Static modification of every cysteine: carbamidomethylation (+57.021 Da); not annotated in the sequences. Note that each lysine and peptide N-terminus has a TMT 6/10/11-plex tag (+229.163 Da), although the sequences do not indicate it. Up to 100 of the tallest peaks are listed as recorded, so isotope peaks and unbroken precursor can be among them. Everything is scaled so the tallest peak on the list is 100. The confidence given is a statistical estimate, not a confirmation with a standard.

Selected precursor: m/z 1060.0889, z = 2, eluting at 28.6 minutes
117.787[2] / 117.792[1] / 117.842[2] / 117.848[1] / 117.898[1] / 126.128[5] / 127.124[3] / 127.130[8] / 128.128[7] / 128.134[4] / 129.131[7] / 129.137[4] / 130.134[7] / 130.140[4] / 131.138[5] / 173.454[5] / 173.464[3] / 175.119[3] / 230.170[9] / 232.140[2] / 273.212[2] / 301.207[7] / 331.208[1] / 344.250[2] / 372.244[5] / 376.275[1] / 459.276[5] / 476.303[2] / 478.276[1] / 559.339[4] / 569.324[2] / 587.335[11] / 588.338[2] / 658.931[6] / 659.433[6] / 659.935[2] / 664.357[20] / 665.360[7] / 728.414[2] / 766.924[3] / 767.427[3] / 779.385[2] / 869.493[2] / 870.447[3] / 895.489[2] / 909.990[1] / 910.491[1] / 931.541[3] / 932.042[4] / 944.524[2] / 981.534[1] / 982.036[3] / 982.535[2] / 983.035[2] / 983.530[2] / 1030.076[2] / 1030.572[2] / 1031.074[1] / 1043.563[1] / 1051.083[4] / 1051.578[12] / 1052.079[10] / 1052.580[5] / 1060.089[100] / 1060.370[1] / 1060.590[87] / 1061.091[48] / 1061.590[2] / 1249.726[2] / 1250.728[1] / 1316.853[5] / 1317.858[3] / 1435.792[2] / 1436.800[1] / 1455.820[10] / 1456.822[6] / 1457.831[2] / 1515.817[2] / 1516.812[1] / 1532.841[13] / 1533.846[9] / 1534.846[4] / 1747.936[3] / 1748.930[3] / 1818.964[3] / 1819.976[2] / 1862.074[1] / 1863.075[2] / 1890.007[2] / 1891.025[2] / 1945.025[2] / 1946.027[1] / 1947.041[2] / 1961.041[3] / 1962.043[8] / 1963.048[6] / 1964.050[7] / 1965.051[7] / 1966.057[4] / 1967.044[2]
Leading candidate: AASQPGELKDWFVGR [0.99]
Formula: C91[13C]8H153N23[15N]2O26
Mass error: +0.2 ppm
Cleavages seen: 12 of 14
Protein match: Carboxypeptidase E (CPE, P16870)
Location: 165-179
Order taken from the database: G6-E7, L8-K9
Assigned peaks: 126.128: reporter, 127.124: reporter, 127.130: reporter, 128.128: reporter, 128.134: reporter, 129.131: reporter, 129.137: reporter, 130.134: reporter, 130.140: reporter, 131.138: reporter, 175.119: y1, 230.170: cleaved tag, 232.140: y2, 273.212: a1, 301.207: b1, 331.208: y3, 344.250: a2, 372.244: b2, 459.276: b3, 478.276: y4, 559.339: a4, 569.324: b4-H2O, 587.335: b4, 588.338: b4+i, 664.357: y5, 665.360: y5+i, 728.414: b10²⁺, 766.924: y11²⁺, 767.427: y11²⁺+i, 779.385: y6, 869.493: PGELKD internal, 870.447: b7, 909.990: y14²⁺, 910.491: y14²⁺+i, 944.524: b13²⁺, 1051.083: p-H2O²⁺, 1051.578: p-NH3²⁺, 1052.079: p-NH3²⁺+i, 1052.580: p-NH3²⁺+2i, 1060.089: p²⁺, 1060.590: p²⁺+i, 1061.091: p²⁺+2i, 1061.590: p²⁺+3i, 1249.726: y8, 1250.728: y8+i, 1435.792: y10, 1436.800: y10+i, 1455.820: b10, 1456.822: b10+i, 1457.831: b10+2i, 1515.817: y11-NH3, 1516.812: y11-NH3+i, 1532.841: y11, 1533.846: y11+i, 1534.846: y11+2i, 1747.936: y13, 1748.930: y13+i, 1818.964: y14, 1819.976: y14+i

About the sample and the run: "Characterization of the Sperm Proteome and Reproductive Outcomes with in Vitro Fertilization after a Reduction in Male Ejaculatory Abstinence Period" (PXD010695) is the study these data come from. Species sampled: Homo sapiens. Sample conditions: material: sperm from semen; clinical group: normal. Proteins were digested with trypsin. The fragmentation method was HCD, and the measurements were made on Orbitrap Fusion.